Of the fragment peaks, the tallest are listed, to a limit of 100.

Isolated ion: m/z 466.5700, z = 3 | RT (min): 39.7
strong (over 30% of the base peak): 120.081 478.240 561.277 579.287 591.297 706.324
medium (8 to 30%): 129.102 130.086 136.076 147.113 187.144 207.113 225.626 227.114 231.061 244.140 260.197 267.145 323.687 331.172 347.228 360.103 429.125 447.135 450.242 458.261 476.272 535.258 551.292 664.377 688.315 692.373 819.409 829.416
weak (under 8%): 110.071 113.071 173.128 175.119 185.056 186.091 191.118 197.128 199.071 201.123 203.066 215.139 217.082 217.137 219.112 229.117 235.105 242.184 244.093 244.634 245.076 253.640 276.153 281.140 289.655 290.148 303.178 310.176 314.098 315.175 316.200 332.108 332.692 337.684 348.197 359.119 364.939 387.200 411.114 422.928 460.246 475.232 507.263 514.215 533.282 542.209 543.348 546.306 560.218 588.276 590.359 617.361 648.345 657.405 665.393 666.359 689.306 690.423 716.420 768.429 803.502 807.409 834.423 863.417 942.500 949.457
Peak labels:
147.113: y1 +K
260.197: y2 +L
347.228: y3 +S
476.272: y4 +E
591.297: y5 +D
706.324: y6 +D
819.409: y7 +L
244.140: b2 +SR
331.172: b3 +S
478.240: b4 +F
579.287: b5 +T
290.148: b5++
692.373: b6 +L
129.102: y1-H2O
130.086: y1-NH3
242.184: y2-H2O
458.261: y4-H2O
688.315: y6-H2O
227.114: b2-NH3
561.277: b5-H2O
281.140: b5-H2O++
337.684: b6-H2O++
303.178: a3
450.242: a4
551.292: a5
664.377: a6
173.128: internal SL-CO
187.144: internal TL-CO
197.128: internal TL-H2O
199.071: internal ES-H2O
201.123: internal SL
203.066: internal DD-CO
215.139: internal TL
217.082: internal ES
229.117: internal LD
231.061: internal DD
245.076: internal DE
314.098: internal DES-H2O
332.108: internal DES
360.103: internal DDE
447.135: internal DDES
120.081: Imm-F
Top hit: SRSFTLDDESLK
P(correct): 99%
Modified residues: none
Mass error: +3.4 ppm
Explained intensity: 69%
Species: Homo sapiens
Stretches of unproven order: S1-R2

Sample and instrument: Origin (species): Homo sapiens. Digestion protease: trypsin. Precursor fragmentation: HCD.